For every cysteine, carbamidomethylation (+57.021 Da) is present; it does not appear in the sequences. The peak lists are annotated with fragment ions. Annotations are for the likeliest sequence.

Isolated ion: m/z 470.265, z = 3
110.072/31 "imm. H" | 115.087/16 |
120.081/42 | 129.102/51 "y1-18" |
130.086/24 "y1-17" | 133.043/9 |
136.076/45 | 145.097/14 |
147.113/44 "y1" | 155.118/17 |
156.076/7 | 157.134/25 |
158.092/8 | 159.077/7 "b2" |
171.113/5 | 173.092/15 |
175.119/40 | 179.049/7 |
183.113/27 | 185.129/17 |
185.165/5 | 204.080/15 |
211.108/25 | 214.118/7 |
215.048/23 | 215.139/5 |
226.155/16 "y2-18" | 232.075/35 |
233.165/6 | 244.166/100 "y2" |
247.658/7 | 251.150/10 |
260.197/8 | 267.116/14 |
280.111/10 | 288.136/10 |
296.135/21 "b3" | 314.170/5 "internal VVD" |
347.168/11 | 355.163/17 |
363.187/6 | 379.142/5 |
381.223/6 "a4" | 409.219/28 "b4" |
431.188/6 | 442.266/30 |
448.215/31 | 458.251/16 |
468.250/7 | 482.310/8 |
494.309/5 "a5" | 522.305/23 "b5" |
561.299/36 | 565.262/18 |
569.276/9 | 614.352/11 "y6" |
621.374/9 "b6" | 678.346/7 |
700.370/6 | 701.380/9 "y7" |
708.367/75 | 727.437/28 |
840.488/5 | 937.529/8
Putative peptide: TGHLIVSSGVVDPK (confident, 99%)
Modifications: none
Chemical formula: C62H105N17O20
Monoisotopic mass: 1407.7722 Da
Intensity explained: 33%
Neutral mass: 1407.773 Da

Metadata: The study's record names Spodoptera frugiperda and Trichoplusia ni. Sample conditions: strain: Sf21; material: cells; extract: tryptic peptides, high pH reversed-phase prefractionated; method: MaxQuant Andromeda peak list, HCD FTMS. Enzyme: trypsin. Peaks come from MaxQuant's processed lists, in which most multiply charged fragments are given as 1+.